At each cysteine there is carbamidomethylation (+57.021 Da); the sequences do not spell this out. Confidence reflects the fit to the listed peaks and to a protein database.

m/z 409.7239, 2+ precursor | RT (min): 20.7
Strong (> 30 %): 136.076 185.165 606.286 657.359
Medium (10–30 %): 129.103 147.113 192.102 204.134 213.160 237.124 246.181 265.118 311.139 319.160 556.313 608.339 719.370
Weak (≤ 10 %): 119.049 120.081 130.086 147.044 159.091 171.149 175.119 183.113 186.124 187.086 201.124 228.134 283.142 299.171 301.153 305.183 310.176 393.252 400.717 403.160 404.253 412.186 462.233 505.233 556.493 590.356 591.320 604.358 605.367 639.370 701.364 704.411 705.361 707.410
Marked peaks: 185.165 is a2; 606.286 is y5; 204.134 is y2; 147.113 is y1; 213.160 is b2; 319.160 is y3; 719.370 is y6; 129.103 is y1-H2O; 130.086 is y1-NH3; 186.124 is y2-H2O; 505.233 is y4; 701.364 is y6-H2O; 159.091 is imm(W); 403.160 is int TWD; 301.153 is y3-H2O; 400.717 is precursor-H2O++
Possible identities:
1. VLTWDGK 0.99
Theoretical neutral mass: 817.4334 Da | Precursor mass error: -0.2 ppm | Backbone bonds with an ion: 6 of 6 | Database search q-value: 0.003 | Taxon: Homo sapiens | Measured neutral mass: 817.433 Da | Order taken from the database: none

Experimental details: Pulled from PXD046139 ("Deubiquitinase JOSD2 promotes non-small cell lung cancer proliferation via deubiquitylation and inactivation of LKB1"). In terms of species, the sample is from Homo sapiens. Sample details: material: cell lysate affinity pull-down. Protease used: trypsin. Setup: Q Exactive Plus, HCD.